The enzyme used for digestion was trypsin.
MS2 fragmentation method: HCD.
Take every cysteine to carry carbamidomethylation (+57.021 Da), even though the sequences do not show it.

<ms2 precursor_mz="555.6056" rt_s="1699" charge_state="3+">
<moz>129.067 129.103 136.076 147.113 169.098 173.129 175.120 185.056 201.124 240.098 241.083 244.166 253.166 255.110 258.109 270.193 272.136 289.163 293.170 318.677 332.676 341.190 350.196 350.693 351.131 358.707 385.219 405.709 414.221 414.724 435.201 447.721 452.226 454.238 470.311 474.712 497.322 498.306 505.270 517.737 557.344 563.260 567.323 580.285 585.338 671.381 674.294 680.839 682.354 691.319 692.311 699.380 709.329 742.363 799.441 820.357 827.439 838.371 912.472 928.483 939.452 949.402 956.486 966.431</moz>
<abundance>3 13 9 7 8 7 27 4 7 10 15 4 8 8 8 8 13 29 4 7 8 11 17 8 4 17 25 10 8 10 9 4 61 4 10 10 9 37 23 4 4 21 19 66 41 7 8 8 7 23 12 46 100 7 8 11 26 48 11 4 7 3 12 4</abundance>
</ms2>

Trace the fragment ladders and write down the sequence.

Precursor at m/z 555.6056 and 3+, hence neutral mass 1663.795 Da.

Beginning at water plus a proton (19.018), read the y ions from the C-terminus:
y1 175.120: +156.102 = R
y2 289.163: +114.043 = N
y3 452.226: +163.063 = Y
y4 580.285: +128.059 = Q
y5 709.329: +129.044 = E
y6 838.371: +129.042 = E
y7 966.431: +128.060 = Q
How far from the last y ion to MH+? 698.37 = a gap, left open

Beginning at a proton (1.007), read the b ions from the N-terminus:
b2 270.193: +269.186 = a gap consistent with L/I + R
b3 385.219: +115.026 = D
b4 498.306: +113.087 = L/I
b5 585.338: +87.032 = S
b6 699.380: +114.042 = N
b7 827.439: +128.059 = Q
b8 956.486: +129.047 = E

Partial sequence: <269.186>DLSNQEEQYNR. Mass does not tell L from I, so L stands for either.

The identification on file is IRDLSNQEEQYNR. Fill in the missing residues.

IR weighs 269.185, for the gap of 269.186.
Its calculated mass is 1663.791 Da, and the precursor gives 1663.795.

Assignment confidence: firm
Matched peaks:
| m/z | ion |
|---|---|
| 175.120 | y1 +R |
| 289.163 | y2 +N |
| 452.226 | y3 +Y |
| 580.285 | y4 +Q |
| 709.329 | y5 +E |
| 838.371 | y6 +E |
| 966.431 | y7 +Q |
| 270.193 | b2 +IR |
| 385.219 | b3 +D |
| 498.306 | b4 +L |
| 585.338 | b5 +S |
| 293.170 | b5++ |
| 699.380 | b6 +N |
| 350.196 | b6++ |
| 827.439 | b7 +Q |
| 414.221 | b7++ |
| 956.486 | b8 +E |
| 272.136 | y2-NH3 |
| 435.201 | y3-NH3 |
| 563.260 | y4-NH3 |
| 691.319 | y5-H2O |
| 820.357 | y6-H2O |
| 949.402 | y7-NH3 |
| 474.712 | y7-H2O++ |
| 253.166 | b2-NH3 |
| 567.323 | b5-H2O |
| 682.354 | b6-NH3 |
| 341.190 | b6-H2O++ |
| 405.709 | b7-NH3++ |
| 939.452 | b8-NH3 |
| 470.311 | a4 |
| 557.344 | a5 |
| 671.381 | a6 |
| 799.441 | a7 |
| 928.483 | a8 |
| 173.129 | int(LS-CO) |
| 201.124 | int(LS) |
| 240.098 | int(QE-H2O) |
| 258.109 | int(QE) |
| 136.076 | imm. Y |